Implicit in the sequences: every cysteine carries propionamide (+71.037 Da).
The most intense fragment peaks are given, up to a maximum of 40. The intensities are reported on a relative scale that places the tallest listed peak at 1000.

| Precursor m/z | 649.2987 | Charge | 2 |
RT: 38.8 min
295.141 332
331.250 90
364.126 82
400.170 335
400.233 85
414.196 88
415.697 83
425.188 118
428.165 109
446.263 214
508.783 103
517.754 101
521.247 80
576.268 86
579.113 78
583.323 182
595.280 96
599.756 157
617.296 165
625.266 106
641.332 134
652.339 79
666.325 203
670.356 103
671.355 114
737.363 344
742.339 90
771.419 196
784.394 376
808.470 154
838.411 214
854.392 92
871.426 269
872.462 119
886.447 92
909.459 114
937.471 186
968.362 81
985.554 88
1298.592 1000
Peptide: ECGVTAAFDASR
Conf.: good
Could also be: none in contention
Modified residues: only the fixed ones
Molecular formula: C53H84N16O20S
Mass error: +4.6 ppm
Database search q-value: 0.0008
Residues whose order the peaks leave open: E1-G3, A7-R12
Fragment annotation: 576.27 -> y11-NH3^2 | 666.33 -> y6 | 737.36 -> y7 | 838.41 -> y8 | 937.47 -> y9

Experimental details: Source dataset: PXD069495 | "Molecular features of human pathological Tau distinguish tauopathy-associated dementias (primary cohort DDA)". The sample was sourced from Homo sapiens. Recorded for this sample: material: cerebral cortex; clinical group: chronic traumatic encephalopathy; extract: sarkosyl-insoluble fraction. enzyme=trypsin. Source instrument: timsTOF Pro.